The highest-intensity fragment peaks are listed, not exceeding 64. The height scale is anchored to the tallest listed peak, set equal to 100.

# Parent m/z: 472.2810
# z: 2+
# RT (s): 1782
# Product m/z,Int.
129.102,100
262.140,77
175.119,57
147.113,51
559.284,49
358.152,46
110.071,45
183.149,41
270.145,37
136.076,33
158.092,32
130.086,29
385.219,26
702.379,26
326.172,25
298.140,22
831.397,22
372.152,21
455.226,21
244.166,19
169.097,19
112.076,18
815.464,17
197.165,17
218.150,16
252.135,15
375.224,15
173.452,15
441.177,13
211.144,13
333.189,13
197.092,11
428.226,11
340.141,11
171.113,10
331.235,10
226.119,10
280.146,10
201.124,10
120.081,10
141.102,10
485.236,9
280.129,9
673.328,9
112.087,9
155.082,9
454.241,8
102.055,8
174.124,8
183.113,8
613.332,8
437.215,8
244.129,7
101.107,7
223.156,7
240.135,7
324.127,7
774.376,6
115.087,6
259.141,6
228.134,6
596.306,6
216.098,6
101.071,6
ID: KINEQLAK
Match confidence: 0.90
Modified residues: none | Formula: C41H74N12O13 | Calculated monoisotopic mass: 942.5498 Da | Precursor error: -2.5 ppm | Intensity explained: 24% | Cleavages seen: 5 of 7 | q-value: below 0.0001 | From protein: Valine--tRNA ligase (valS, Q8RHK3) | Position in protein: 828-835 | Neutral mass: 942.547 Da | Order taken from the database: N3-Q5
Ion assignments: 101.071 (imm. Q) | 101.107 (a1+) | 102.055 (imm. E) | 129.102 (y1-H2O+) | 130.086 (y1-NH3+) | 147.113 (y1+) | 201.124 (y2-NH3+) | 218.150 (y2+) | 331.235 (y3+) | 596.306 (b5-NH3+) | 613.332 (b5+) | 702.379 (y6+) | 815.464 (y7+)

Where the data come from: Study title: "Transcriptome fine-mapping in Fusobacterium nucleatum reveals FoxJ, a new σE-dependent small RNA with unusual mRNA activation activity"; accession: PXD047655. Origin (species): Fusobacterium nucleatum subsp. nucleatum ATCC 23726. Gel band excision with in-gel trypsin digestion, or reduction/alkylation, acetone precipitation, Lys-C/trypsin digestion of total protein; nanoLC-MS/MS on Orbitrap Fusion ETD with EASY-nLC 1000; MaxQuant label-free quantification. Sample details: strain: ATCC 23726; material: cells; genome: NZ_CP028109.1. Protein cleavage by trypsin. For these measurements the instrument was Orbitrap Fusion and fragmentation was done by HCD.